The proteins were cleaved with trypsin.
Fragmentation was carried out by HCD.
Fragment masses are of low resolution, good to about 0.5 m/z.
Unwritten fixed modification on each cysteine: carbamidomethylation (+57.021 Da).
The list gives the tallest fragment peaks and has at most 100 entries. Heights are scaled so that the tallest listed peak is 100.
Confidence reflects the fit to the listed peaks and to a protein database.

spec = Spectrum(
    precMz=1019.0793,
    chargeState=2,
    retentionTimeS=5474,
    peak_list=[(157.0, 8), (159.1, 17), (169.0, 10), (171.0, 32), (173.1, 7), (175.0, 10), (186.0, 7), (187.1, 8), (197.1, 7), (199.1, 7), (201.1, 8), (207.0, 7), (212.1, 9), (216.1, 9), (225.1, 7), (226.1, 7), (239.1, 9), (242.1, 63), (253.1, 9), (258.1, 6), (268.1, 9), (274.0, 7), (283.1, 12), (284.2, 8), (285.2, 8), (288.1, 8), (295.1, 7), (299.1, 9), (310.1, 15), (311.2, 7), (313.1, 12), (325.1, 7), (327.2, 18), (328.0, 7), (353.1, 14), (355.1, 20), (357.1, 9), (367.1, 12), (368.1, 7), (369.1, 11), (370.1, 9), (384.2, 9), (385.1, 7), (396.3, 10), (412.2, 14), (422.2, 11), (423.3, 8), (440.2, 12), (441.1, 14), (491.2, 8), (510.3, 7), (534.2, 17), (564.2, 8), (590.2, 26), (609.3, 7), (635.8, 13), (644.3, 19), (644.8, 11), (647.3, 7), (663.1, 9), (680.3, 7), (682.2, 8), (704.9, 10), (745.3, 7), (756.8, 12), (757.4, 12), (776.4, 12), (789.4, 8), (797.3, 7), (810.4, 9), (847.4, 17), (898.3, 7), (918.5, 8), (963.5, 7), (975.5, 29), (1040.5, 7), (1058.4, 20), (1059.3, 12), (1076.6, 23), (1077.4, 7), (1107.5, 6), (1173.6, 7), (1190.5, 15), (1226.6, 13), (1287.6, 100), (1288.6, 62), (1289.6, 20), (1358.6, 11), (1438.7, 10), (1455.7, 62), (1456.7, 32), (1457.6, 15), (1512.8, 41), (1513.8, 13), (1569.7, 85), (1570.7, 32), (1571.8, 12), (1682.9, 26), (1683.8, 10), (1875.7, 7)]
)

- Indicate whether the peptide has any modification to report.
  The answer is no.

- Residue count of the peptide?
  Residues: 21.

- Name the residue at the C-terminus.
  Arginine, i.e. R.

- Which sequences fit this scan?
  {"GLALLGGPAPNTGAALEFVLR": "99%"}

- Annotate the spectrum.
  m/z 157.0: y1-H2O
m/z 171.0: b2
m/z 175.0: y1
m/z 225.1: b3-NH3
m/z 242.1: b3
m/z 288.1: y2
m/z 327.2: a4
m/z 355.1: b4
m/z 534.2: y4
m/z 564.2: b7-H2O
m/z 644.3: y12++
m/z 680.3: y13++
m/z 757.4: y15++
m/z 776.4: y6
m/z 847.4: y7 or b10
m/z 918.5: y8
m/z 975.5: y9
m/z 1076.6: y10
m/z 1077.4: y10 isotope
m/z 1190.5: y11 or b14
m/z 1287.6: y12
m/z 1288.6: y12 isotope
m/z 1358.6: y13
m/z 1438.7: y14-NH3
m/z 1455.7: y14
m/z 1456.7: y14 isotope
m/z 1512.8: y15
m/z 1513.8: y15 isotope
m/z 1569.7: y16
m/z 1570.7: y16 isotope
m/z 1682.9: y17
m/z 1683.8: y17 isotope

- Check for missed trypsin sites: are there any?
  Zero.